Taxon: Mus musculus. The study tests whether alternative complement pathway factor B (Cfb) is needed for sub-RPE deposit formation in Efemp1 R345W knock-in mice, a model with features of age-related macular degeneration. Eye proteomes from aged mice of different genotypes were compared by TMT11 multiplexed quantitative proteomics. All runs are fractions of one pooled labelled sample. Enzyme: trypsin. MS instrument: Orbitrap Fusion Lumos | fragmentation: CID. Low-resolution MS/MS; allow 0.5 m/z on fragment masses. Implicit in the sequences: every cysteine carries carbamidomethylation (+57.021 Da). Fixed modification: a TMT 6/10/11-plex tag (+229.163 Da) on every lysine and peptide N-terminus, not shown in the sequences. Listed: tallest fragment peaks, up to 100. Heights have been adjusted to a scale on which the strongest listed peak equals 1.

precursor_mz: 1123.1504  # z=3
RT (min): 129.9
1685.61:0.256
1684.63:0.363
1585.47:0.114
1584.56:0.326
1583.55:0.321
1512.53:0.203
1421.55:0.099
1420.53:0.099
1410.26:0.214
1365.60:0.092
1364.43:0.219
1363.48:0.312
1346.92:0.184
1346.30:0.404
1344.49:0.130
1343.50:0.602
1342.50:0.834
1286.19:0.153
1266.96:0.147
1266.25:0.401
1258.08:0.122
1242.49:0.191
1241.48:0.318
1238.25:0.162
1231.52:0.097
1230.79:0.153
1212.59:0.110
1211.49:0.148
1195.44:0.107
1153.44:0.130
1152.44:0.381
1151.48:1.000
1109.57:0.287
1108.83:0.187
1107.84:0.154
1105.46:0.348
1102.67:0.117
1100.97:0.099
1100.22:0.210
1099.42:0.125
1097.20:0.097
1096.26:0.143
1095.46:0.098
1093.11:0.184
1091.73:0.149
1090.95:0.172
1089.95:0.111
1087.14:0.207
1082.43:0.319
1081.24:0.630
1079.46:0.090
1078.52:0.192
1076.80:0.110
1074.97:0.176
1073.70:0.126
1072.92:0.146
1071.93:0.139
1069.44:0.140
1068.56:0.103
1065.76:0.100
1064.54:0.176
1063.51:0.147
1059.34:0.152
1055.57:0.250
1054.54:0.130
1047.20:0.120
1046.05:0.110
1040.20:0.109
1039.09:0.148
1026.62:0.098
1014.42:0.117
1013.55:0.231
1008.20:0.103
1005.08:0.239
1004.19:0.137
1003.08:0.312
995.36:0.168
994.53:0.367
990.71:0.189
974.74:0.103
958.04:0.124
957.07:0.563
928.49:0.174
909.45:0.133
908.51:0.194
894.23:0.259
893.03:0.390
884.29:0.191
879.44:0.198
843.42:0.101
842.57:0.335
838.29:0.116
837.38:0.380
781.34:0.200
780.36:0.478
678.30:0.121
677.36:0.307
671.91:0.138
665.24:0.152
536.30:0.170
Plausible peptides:
1) DGFQCGPCPDGYTGNGITCSDVDECK (0.99)
Mods: only the fixed ones
Chemical formula: C132[13C]8H213N35[15N]2O51S4
Mass error: -0.3 ppm
Bond coverage: 18 of 25
Protein match: Thrombospondin-4 (Thbs4, Q9Z1T2)
Organism: Mus musculus
Interpreted peaks: 536.30 y2, 665.24 y3, 671.91 y9^2, 677.36 b4, 678.30 b4 isotope, 780.36 y4, 781.34 y4 isotope, 837.38 b5, 838.29 b5 isotope, 842.57 y13^2, 879.44 y5, 893.03 y14^2, 928.49 b15^2, 957.07 b16^2, 974.74 y15^2, 994.53 y6, 995.36 y6 isotope, 1003.08 y16^2, 1013.55 b17^2, 1081.24 y7, 1082.43 y7 isotope, 1151.48 b8, 1152.44 b8 isotope, 1241.48 y8, 1242.49 y8 isotope, 1266.25 y21^2, 1342.50 y9, 1343.50 y9 isotope, 1346.30 y22^2, 1363.48 b10, 1364.43 b10 isotope, 1410.26 y23^2, 1420.53 b11, 1421.55 b11 isotope, 1512.53 y11, 1583.55 b12, 1584.56 b12 isotope, 1684.63 b13, 1685.61 b13 isotope